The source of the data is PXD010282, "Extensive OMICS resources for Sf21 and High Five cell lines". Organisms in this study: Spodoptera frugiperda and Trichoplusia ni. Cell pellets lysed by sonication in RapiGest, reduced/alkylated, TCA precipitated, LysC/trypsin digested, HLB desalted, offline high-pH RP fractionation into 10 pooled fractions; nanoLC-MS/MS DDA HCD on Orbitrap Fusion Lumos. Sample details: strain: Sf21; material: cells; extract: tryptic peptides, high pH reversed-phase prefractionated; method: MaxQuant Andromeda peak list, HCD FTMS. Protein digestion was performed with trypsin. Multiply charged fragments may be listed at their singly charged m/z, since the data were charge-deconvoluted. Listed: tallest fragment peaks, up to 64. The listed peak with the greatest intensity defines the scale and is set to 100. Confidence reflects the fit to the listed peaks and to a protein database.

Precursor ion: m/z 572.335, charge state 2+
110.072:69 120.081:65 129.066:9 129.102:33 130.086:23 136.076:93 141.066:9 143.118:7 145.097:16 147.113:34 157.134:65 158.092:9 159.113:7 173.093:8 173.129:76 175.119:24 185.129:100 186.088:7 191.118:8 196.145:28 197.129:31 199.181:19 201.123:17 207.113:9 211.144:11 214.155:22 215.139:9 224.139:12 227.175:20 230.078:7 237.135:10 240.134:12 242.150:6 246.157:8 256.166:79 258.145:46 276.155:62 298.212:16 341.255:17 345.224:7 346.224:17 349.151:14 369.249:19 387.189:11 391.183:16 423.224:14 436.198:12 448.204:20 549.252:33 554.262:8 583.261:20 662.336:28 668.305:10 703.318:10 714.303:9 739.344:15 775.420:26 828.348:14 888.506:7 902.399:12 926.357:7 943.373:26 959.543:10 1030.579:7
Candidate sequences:
1. IAAIIITGN(+0.98)EK (0.99)
Bonds covered: 10 of 10
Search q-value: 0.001
Measured neutral mass: 1142.655 Da
Ion assignments:
m/z 147.113: y1
m/z 276.155: y2
m/z 391.183: y3
m/z 448.204: y4
m/z 549.252: y5
m/z 662.336: y6
m/z 775.420: y7
m/z 888.506: y8
m/z 959.543: y9
m/z 1030.579: y10
m/z 185.129: b2
m/z 256.166: b3
m/z 369.249: b4
m/z 129.102: y1-18
m/z 130.086: y1-17
m/z 258.145: y2-18
m/z 157.134: a2
m/z 341.255: a4
m/z 298.212: int. AII
m/z 387.189: int. ITGN(+0.98)